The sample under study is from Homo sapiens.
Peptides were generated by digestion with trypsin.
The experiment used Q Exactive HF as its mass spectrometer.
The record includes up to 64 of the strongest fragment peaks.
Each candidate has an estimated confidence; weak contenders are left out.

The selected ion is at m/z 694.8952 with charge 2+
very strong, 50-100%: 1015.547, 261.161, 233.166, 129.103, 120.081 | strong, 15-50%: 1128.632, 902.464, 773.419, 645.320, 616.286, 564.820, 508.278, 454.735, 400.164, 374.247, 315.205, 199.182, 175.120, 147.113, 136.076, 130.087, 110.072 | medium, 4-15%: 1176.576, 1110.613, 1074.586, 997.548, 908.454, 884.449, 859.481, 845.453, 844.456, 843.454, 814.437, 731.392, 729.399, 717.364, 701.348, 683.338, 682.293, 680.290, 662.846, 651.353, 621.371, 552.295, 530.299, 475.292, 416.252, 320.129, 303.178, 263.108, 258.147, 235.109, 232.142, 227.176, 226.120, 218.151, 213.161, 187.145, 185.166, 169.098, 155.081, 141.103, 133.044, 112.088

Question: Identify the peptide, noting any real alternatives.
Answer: FLILEKDNTPAK
Chance of being right: 0.99
Lower-ranked matches: -

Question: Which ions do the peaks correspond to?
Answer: 120.081: F immonium, 129.103: y1-H2O, 130.087: y1-NH3, 141.103: internal PA-CO, 147.113: y1, 169.098: internal PA, 199.182: internal LI-CO, 218.151: y2, 227.176: internal LI, 233.166: a2, 258.147: internal EK, 261.161: b2, 315.205: y3, 374.247: b3, 416.252: y4, 508.278: y9²⁺, 530.299: y5, 564.820: y10²⁺, 645.320: y6, 773.419: y7, 884.449: y8-H2O, 902.464: y8, 1015.547: y9, 1074.586: b9, 1110.613: y10-H2O, 1128.632: y10

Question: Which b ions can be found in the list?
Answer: b2, b3 and b9.

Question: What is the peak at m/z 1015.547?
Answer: The peak at m/z 1015.547 belongs to y9, i.e. the last 9 residues (LEKDNTPAK), charge 1+.

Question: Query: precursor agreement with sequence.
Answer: By calculation the m/z is 694.8928, which means an error of +3.4 ppm.

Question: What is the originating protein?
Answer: Collagen alpha-1(XVII) chain (COL17A1, Q9UMD9), residues 344 to 355.